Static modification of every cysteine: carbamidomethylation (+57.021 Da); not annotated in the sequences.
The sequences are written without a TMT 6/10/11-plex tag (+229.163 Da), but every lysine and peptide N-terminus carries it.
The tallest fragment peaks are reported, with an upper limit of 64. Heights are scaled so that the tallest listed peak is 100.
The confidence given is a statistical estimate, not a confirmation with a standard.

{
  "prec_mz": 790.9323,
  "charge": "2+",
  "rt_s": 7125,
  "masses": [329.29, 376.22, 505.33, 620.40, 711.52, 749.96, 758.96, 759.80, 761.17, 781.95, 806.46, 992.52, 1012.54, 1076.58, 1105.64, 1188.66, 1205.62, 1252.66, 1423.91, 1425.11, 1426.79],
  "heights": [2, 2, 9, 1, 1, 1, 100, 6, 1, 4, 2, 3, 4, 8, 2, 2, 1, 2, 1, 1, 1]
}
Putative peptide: VM(ox)IGESVDEK - secure, 99%
Modified residues: oxidation on M2 | Calculated monoisotopic mass: 1579.8533 Da | Precursor mass error: -2.1 ppm | Bond coverage: 7 of 9 | Protein match: Carbamoyl-phosphate synthase [ammonia], mitochondrial (Cps1, P07756) | Protein's organism: Rattus norvegicus | Residues whose order the peaks leave open: G4-E5, S6-V7
Peak assignments: 376.22 is y1; 505.33 is y2; 620.40 is y3; 806.46 is y5; 992.52 is y7; 1105.64 is y8; 1252.66 is y9; 329.29 is b1; 1076.58 is b8; 1205.62 is b9; 1188.66 is b9-NH3; 781.95 is precursor-H2O²⁺

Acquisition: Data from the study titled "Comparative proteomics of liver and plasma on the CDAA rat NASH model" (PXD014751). The origin of the sample is Rattus norvegicus. Sample details: strain: Han Wistar (RjHan:WI); time: 12 weeks on diet; diet: CDAA and CSAA animals mixed in one TMT plex. Protease used: trypsin. Precursors were fragmented using CID; instrument: Orbitrap Fusion Lumos. Expect fragment mass errors of up to 0.5 m/z.